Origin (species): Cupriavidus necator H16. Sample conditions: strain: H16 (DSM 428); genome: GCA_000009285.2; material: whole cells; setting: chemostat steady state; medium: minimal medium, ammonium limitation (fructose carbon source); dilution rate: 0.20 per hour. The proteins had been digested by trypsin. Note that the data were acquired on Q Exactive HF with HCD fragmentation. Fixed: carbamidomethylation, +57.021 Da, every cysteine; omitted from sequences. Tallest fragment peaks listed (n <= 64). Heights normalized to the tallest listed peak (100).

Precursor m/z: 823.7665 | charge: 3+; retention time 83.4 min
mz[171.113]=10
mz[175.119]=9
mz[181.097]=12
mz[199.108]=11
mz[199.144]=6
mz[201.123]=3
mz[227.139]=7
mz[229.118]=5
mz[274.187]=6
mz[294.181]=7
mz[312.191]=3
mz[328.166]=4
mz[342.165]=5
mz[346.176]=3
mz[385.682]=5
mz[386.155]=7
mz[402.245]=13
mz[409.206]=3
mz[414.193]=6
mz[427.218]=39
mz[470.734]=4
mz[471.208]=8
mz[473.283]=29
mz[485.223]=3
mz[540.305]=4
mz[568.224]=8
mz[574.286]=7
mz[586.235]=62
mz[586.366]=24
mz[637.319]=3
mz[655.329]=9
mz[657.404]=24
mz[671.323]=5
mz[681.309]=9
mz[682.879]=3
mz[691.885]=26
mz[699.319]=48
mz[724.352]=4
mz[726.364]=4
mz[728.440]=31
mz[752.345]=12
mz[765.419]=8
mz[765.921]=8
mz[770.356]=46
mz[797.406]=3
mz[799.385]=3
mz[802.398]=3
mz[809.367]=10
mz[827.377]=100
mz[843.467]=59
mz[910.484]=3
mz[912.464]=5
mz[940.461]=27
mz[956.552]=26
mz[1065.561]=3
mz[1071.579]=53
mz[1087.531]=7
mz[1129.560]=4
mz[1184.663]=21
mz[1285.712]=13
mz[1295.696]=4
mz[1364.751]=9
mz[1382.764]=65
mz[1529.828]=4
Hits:
1. [+26.0157]-ISDEDLAGLFPTLDIDAALAQVR [85%]
PTMs: an acetaldehyde adduct on the N-terminus
Mass error: -0.9 ppm
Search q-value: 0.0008
Protein match: Carbohydrate kinase (frcK, Q0K134)
Stretches of unproven order: I1-S2
Fragment assignments:
* 171.113 = int. GL
* 175.119 = y1
* 181.097 = int. PT-H2O
* 199.108 = int. PT
* 199.144 = a2
* 201.123 = int. DL-CO
* 227.139 = b2
* 229.118 = int. DL
* 274.187 = y2
* 294.181 = int. PTL-H2O
* 312.191 = int. PTL
* 328.166 = int. FPT-H2O
* 342.165 = b3
* 346.176 = int. FPT
* 402.245 = y3
* 427.218 = int. PTLD
* 471.208 = b4
* 473.283 = y4
* 540.305 = int. PTLDI
* 568.224 = b5-H2O
* 586.235 = b5
* 586.366 = y5
* 655.329 = int. PTLDID
* 657.404 = y6
* 671.323 = a6
* 681.309 = b6-H2O
* 682.879 = y13-H2O(2+)
* 691.885 = y13(2+)
* 699.319 = b6
* 728.440 = y7
* 752.345 = b7-H2O
* 765.419 = y14(2+)
* 765.921 = y14(2+) 13C
* 770.356 = b7
* 799.385 = a8
* 809.367 = b8-H2O
* 827.377 = b8
* 843.467 = y8
* 912.464 = a9
* 940.461 = b9
* 956.552 = y9
* 1071.579 = y10
* 1087.531 = b10
* 1184.663 = y11
* 1285.712 = y12
* 1364.751 = y13-H2O
* 1382.764 = y13
* 1529.828 = y14